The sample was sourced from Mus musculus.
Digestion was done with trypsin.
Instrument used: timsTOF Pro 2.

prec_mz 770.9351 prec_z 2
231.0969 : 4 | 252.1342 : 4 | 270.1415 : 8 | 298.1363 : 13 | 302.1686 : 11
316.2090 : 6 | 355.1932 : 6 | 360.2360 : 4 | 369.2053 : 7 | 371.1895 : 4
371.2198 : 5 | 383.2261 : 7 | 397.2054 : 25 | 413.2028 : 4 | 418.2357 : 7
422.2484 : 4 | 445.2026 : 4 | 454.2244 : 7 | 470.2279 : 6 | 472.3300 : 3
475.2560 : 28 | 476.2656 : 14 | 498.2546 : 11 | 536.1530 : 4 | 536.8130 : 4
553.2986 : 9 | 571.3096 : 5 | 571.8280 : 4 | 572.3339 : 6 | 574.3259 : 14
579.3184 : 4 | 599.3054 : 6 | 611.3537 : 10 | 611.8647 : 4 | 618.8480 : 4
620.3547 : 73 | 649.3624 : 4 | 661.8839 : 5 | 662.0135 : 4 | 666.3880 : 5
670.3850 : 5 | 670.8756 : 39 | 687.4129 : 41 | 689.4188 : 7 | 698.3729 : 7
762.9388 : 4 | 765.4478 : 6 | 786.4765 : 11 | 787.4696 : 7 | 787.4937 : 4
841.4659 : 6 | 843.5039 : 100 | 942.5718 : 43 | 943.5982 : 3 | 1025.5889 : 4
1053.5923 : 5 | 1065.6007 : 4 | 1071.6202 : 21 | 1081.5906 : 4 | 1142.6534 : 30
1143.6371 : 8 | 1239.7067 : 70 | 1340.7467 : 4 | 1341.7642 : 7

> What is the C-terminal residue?
Arginine, i.e. R.

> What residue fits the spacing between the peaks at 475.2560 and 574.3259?
The separation is 99.0699, consistent with valine (V) at residue mass 99.0684.

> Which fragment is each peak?
  418.2357 y3
  475.2560 y4
  574.3259 y5
  687.4129 y6
  786.4765 y7
  843.5039 y8
  422.2484 y8²⁺
  942.5718 y9
  1071.6202 y10
  1142.6534 y11
  571.8280 y11²⁺
  1239.7067 y12
  620.3547 y12²⁺
  1340.7467 y13
  670.8756 y13²⁺
  302.1686 b3
  599.3054 b6
  698.3729 b7
  670.3850 y6-NH3
  1053.5923 y10-H2O
  611.3537 y12-H2O²⁺
  661.8839 y13-H2O²⁺
  571.3096 a6
  252.1342 TPA-H2O internal
  270.1415 TPA internal
  298.1363 PAE internal
  383.2261 ITPA internal
  397.2054 PAEV internal
  553.2986 PAEVGV internal

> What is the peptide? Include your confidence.
SITPAEVGVLVGKDR
Match confidence: 99%
Lower-ranked matches: -

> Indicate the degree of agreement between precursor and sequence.
The theoretical value, m/z 770.9383, yields a relative error of -4.2 ppm.

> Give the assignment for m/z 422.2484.
At m/z 422.2484 the ion is y8²⁺, which denotes the last 8 residues (GVLVGKDR), charge 2+.

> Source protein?
Profilin-1 (Pfn1, P62962), residues 42 to 56.

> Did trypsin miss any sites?
1 in total, after K13.